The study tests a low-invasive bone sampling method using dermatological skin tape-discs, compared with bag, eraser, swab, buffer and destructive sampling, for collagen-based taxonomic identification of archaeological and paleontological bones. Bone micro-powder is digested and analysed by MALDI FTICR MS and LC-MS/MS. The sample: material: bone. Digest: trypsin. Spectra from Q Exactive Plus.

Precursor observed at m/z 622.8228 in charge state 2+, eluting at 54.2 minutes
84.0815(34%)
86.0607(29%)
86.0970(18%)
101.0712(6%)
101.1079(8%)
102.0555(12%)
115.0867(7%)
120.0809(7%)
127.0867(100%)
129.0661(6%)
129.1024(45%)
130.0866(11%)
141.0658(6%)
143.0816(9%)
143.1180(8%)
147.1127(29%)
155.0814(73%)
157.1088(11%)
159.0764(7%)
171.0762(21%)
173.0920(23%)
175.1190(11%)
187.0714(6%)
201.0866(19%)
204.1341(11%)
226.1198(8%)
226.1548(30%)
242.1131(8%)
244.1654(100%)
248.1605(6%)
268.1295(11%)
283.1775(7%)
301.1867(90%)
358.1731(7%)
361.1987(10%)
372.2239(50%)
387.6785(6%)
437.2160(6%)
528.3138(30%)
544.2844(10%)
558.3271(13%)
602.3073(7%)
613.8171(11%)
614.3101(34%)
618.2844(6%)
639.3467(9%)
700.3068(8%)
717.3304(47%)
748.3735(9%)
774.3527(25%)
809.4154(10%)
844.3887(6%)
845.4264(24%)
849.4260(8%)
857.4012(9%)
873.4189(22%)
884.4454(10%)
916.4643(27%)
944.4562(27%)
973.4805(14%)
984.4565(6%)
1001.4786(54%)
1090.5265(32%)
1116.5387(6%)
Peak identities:
immonium K-NH3: 84.0815
int(AG-CO): 101.0712
immonium K: 101.1079
immonium F: 120.0809
int(PG-CO): 127.0867
int(AG): 129.0661
y1-H2O: 129.1024
y1-NH3: 130.0866
y1: 147.1127
int(PG): 155.0814
int(AGP): 226.1198
y2-H2O: 226.1548
int(PGS): 242.1131
y2: 244.1654
y3-H2O: 283.1775
y3: 301.1867
b3: 361.1987
y4: 372.2239
b8++: 387.6785
b9++: 437.2160
y6: 528.3138
b6: 602.3073
p-H2O++: 613.8171
p-NH3++: 614.3101
b7-NH3: 700.3068
b7: 717.3304
b8: 774.3527
a9: 845.4264
b9: 873.4189
y10: 884.4454
a10: 916.4643
b10: 944.4562
a11: 973.4805
b11-NH3: 984.4565
b11: 1001.4786
Likeliest peptide: RGFPGSDGVAGPK
Chance of being right: 0.99
Chemical formula: C54H85N17O17
Monoisotopic mass: 1243.6309 Da
Mass error: +0.1 ppm
Intensity explained: 74%
Bond coverage: 8 of 12
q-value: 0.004
Stretches of unproven order: R1-F3, P4-S6